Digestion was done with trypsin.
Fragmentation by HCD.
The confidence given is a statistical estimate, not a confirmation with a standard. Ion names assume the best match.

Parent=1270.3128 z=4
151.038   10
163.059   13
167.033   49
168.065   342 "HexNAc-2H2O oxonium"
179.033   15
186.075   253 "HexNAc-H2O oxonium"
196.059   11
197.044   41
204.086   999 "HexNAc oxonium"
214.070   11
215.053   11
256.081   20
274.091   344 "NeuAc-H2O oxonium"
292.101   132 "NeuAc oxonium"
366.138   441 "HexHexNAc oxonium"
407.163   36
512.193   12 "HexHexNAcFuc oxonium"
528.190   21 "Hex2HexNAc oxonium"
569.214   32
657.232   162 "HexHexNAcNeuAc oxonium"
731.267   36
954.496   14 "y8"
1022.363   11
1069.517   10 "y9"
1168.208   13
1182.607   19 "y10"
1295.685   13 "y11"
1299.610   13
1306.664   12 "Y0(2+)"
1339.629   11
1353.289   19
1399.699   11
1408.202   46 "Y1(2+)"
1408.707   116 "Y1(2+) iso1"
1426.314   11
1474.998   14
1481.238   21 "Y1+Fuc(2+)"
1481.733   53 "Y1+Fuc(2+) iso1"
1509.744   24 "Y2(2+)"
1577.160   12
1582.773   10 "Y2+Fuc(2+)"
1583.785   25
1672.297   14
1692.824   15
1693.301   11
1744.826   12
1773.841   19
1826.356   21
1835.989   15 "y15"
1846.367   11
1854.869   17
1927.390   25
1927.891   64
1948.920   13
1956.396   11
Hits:
1. AFEN[Glycan:HexNAc6Hex5Fuc1NeuAc1]VTDLQWLILDHNLLENSK	strong, 90%
PTMs: an N-glycan of composition HexNAc6Hex5Fuc1NeuAc1 on N4 | Elemental formula: C213H337N37O104 | Theoretical neutral mass: 5077.2219 Da | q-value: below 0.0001 | Order taken from the database: A1-D7, L8-L11, H15-K22